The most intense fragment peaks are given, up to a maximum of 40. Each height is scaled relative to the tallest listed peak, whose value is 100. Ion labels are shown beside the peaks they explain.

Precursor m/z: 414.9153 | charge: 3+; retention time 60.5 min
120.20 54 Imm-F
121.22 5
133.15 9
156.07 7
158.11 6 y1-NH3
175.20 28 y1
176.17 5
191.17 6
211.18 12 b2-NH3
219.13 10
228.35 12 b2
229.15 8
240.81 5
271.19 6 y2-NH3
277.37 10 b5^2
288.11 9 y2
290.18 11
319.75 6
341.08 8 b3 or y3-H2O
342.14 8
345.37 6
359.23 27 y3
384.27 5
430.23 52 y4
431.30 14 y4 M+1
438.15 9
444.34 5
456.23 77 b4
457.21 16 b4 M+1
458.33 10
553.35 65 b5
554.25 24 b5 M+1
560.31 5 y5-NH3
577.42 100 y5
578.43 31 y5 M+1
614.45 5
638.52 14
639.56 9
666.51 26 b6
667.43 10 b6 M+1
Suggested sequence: ARIDPIFAALR
Reliability: almost certain, 99%
Modifications: none | Elemental formula: C57H95N17O14 | Theoretical neutral mass: 1241.7244 Da | Error: -0.3 ppm | Explained intensity: 80% | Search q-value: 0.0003 | Observed mass: 1241.724 Da | Order not fixed by the main ion series: A1-R2, I3-D4

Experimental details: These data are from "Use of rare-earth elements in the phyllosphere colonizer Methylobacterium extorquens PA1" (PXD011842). Source species: Methylorubrum extorquens PA1. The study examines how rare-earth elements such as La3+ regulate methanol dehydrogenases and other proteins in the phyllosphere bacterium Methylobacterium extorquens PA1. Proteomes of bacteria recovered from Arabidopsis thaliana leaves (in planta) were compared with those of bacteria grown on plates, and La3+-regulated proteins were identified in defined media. Sample conditions: strain: PA1; material: bacterial cells. Enzymatic digestion was performed using trypsin. Instrument: Orbitrap Fusion (fragmentation by HCD). Low-resolution MS/MS; allow 0.5 m/z on fragment masses.